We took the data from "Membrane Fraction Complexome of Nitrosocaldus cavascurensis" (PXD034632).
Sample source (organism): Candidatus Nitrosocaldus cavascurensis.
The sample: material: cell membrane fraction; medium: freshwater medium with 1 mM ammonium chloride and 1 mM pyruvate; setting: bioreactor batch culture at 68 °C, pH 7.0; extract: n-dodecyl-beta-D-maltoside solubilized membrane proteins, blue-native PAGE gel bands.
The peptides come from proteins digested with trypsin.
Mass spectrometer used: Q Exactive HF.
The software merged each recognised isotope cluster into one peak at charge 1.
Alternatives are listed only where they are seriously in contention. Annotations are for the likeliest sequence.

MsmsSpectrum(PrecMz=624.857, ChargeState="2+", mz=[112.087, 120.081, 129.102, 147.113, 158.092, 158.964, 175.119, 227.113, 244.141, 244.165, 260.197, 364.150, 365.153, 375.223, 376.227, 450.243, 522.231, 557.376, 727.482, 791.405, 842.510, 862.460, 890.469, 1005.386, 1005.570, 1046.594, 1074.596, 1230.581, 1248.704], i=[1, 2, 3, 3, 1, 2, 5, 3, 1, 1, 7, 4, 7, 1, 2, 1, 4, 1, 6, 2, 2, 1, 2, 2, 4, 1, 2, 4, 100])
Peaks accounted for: 112.087 -> imm(R-NH3) | 158.092 -> y1-NH3 | 175.119 -> y1 | 227.113 -> b2-NH3 | 244.141 -> b2 | 522.231 -> b4 | 557.376 -> y5 | 727.482 -> y7 | 791.405 -> b7 | 842.510 -> y8 | 890.469 -> b8 | 1005.570 -> y9 | 1046.594 -> a10 | 1074.596 -> b10 | 1248.704 -> parent
Interpretation: SRYDGIVVLAR, probability 99%
Mods: none
Formula: C55H93N17O16
Calculated mass: 1247.6986 Da
Cleavages seen: 7 of 10
Neutral mass: 1247.699 Da